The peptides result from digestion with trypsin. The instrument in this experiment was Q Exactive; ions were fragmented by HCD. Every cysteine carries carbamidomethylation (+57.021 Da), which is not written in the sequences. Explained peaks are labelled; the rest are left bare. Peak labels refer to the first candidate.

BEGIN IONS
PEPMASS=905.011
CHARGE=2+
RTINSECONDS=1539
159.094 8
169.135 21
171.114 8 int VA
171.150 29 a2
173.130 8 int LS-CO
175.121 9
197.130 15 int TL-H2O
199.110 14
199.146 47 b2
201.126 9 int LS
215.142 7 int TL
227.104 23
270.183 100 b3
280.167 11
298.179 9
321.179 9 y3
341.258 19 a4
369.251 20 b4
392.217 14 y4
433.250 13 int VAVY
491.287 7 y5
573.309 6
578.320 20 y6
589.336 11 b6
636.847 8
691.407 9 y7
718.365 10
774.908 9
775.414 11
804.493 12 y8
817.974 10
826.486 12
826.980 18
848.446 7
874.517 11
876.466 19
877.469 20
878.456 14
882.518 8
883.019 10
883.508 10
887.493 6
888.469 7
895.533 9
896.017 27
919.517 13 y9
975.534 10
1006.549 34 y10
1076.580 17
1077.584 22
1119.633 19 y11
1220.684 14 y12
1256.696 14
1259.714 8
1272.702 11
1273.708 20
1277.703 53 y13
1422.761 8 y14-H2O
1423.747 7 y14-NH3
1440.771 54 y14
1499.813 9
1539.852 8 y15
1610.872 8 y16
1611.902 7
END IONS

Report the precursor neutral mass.
1808.007 Da; that is (m/z − 1.00728) times 2.

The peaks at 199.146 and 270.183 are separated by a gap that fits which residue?
The interval measures 71.037 and matches alanine (A), residue mass 71.037.

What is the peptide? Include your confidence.
1) VVAVYGTLSDLLSVASSK (very high, 99%)

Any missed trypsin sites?
No missed cleavages.

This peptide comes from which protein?
BTB/POZ domain-containing protein KCTD9 (KCTD9, Q7L273), residues 17 to 34.

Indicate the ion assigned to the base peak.
The peak at m/z 270.183 is the ion b3, which here means the first 3 residues (VVA), charge 1+.